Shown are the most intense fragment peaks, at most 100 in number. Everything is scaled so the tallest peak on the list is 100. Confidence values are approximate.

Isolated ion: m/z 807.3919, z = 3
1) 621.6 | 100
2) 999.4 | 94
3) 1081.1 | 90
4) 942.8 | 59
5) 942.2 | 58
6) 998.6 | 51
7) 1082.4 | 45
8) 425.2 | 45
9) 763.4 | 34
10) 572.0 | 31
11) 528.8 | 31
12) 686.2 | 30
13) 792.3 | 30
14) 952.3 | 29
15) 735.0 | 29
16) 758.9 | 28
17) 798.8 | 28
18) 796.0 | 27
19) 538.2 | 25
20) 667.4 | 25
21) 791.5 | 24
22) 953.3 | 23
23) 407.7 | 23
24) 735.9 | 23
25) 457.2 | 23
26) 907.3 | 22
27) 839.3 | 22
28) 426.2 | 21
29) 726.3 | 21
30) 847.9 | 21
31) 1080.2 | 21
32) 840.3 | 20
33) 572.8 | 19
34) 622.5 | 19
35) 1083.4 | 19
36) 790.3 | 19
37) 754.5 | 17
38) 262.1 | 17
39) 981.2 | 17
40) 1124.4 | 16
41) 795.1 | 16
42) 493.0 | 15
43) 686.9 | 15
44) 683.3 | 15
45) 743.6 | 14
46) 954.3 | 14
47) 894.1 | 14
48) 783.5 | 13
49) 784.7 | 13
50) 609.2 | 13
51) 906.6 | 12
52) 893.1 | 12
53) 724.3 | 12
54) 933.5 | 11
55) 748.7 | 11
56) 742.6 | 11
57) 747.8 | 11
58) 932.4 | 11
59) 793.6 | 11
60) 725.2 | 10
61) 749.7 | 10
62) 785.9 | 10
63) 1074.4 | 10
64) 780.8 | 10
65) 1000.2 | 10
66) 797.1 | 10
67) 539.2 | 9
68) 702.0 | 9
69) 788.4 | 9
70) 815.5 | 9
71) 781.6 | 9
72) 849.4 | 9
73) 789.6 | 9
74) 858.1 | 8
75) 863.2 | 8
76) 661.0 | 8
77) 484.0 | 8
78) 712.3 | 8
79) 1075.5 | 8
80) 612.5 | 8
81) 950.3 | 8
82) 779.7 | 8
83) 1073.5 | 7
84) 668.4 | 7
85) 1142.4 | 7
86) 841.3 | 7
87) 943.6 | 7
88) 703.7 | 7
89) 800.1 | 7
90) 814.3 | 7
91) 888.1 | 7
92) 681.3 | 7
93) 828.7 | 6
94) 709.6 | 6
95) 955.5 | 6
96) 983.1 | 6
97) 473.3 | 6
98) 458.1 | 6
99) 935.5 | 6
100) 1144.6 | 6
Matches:
#1 [+229.1629]-NLPIM[+15.9949]STAS[+79.9663]VEIDDALYSR	50%
#2 [+229.1629]-NLPIM[+15.9949]S[+79.9663]TASVEIDDALYSR	35%
#3 [+229.1629]-NLPIM[+15.9949]ST[+79.9663]ASVEIDDALYSR	15%
The fragments leave the site open.
From protein: Ubiquitin-like modifier-activating enzyme 6 (UBA6, A0AVT1)
Measured neutral mass: 2419.154 Da
Annotated peaks (best match):
262.1  y2
425.2  y3
457.2  b2
458.1  b2 13C
538.2  y4
539.2  y4 13C
572.0  b9-H3PO4^2
609.2  y5
667.4  b4
668.4  b4 13C
709.6  y12^2
724.3  y6
735.0  b11^2
742.6  b12-H3PO4^2
791.5  b12^2
800.1  b13-H3PO4^2
814.3  b5
839.3  y7
893.1  b15-H3PO4^2
906.6  b14^2
942.2  b15^2
952.3  y8
953.3  y8 13C
998.6  b16^2
1073.5  b8
1074.4  b18-H3PO4^2
1080.2  b17^2

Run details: Source organism: Homo sapiens. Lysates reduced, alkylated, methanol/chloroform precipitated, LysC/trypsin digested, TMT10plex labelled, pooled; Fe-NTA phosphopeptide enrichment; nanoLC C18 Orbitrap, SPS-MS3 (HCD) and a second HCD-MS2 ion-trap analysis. Sample conditions: material: liver biopsy; clinical group: chronic hepatitis C virus infection; treatment: before and after direct-acting antiviral therapy mixed in TMT plex. Instrument: Orbitrap Fusion. Fragments were measured at unit resolution, so match them within 0.5 m/z.